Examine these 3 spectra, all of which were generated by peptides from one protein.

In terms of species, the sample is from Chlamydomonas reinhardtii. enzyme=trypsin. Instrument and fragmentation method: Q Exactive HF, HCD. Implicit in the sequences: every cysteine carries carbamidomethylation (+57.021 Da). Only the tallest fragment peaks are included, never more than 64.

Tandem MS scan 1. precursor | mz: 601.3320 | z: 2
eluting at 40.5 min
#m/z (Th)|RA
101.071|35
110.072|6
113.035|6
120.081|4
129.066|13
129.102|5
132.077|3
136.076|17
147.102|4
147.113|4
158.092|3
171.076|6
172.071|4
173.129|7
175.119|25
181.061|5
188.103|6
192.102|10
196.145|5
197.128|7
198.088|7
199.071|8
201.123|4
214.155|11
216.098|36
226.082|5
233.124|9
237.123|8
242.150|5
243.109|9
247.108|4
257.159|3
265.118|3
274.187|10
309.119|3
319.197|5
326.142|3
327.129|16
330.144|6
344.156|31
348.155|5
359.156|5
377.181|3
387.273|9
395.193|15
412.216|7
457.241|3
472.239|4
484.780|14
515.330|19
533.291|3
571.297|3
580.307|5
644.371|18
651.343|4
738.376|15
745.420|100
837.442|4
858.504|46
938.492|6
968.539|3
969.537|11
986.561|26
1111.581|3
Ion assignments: y1 at 175.119; y2 at 274.187; y3 at 387.273; y4 at 515.330; y5 at 644.371; y6 at 745.420; y7 at 858.504; y8 at 986.561; b2 at 216.098; b3 at 344.156; b4 at 457.241; y1-NH3 at 158.092; y2-NH3 at 257.159; y8-NH3 at 969.537; y8-H2O 2+ at 484.780; b2-H2O at 198.088; b2-NH3 at 199.071; b3-H2O at 326.142; b3-NH3 at 327.129; a2 at 188.103; int(QI-CO) at 214.155; int(QI) at 242.150; int(NQ) at 243.109; int(TEQ) at 359.156; int(QITE) at 472.239; immonium Q at 101.071
Possible peptides: {"TNQITEQIVR": "very strong, 99%"}

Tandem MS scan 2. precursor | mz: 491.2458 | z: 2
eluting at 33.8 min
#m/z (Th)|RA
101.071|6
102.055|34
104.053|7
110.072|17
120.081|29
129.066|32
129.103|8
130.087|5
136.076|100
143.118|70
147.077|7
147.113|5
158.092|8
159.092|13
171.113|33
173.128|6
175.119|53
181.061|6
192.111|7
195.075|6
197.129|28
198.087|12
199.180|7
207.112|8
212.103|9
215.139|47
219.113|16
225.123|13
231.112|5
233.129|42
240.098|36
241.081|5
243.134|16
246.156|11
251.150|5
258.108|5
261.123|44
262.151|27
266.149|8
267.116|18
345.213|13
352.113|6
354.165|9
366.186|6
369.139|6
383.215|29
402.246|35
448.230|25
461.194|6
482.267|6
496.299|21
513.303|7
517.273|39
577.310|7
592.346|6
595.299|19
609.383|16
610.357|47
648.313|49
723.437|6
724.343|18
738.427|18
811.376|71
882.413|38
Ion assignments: y1 at 175.119; y3 at 402.246; y4 at 517.273; y5 at 648.313; y6 at 811.376; y7 at 882.413; b2 at 171.113; y1-NH3 at 158.092; a2 at 143.118; immonium M at 104.053; immonium Y at 136.076
Possible peptides: {"VAYMDNIR": "very strong, 99%"}
Another precursor seems to contribute: ELELIHAR (2+), giving b2 at 243.134; y2 at 246.156; y3 at 383.215; y4 at 496.299; y5 at 609.383; y6 at 738.427

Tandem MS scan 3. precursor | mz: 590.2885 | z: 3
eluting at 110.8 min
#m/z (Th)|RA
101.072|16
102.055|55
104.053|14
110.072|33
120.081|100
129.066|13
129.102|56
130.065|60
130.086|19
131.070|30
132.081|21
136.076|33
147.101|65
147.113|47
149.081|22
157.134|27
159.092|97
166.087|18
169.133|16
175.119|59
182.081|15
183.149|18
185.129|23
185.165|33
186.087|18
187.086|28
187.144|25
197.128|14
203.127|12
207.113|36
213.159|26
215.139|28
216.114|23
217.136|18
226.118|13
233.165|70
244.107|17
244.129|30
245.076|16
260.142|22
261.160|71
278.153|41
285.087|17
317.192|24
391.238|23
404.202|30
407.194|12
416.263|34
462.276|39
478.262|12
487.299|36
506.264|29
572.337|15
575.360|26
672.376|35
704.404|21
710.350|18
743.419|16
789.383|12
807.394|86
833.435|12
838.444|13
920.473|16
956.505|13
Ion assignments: y1 at 147.113; y2 at 278.153; y3 at 391.238; y4 at 462.276; y5 at 575.360; y6 at 704.404; b2 at 244.129; b3 at 407.194; b4 at 506.264; y1-H2O at 129.102; y1-NH3 at 130.086; y2-H2O at 260.142; b2-H2O at 226.118; immonium E at 102.055; immonium M at 104.053; immonium Y at 136.076; immonium W at 159.092
Possible peptides: {"KDYVWDEEEIALMK": "very strong, 99%"}
Another precursor seems to contribute: GWTALHFAAAAGQAVAAR (3+), giving y1 at 175.119; b2 at 244.107; y3 at 317.192; y4 at 416.263; y5 at 487.299; y7 at 672.376; y8 at 743.419

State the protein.
Uncharacterized protein (CHLRE_12g498200v5, A8JGK2).

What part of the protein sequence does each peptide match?
VAYMDNIR (7-14), TNQITEQIVR (15-24), KDYVWDEEEIALMK (106-119).

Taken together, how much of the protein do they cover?
Coverage = 32/156 residues = 21%.